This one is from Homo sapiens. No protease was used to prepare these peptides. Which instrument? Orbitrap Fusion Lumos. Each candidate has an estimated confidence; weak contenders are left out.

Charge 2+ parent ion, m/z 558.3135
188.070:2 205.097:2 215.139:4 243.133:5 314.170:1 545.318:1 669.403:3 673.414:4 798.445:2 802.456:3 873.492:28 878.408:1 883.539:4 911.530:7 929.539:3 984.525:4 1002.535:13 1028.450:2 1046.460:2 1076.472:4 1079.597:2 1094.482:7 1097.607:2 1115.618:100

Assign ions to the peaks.
205.097: y1 | 215.139: a2 | 243.133: b2 | 314.170: b3 | 545.318: y4 | 673.414: y5 | 798.445: b7 | 802.456: y6 | 873.492: y7 | 883.539: a8 | 911.530: b8 | 984.525: y8-H2O | 1002.535: y8 | 1115.618: precursor

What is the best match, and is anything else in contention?
LEAEKRALW, 99%

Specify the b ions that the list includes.
b2, b3, b7 and b8.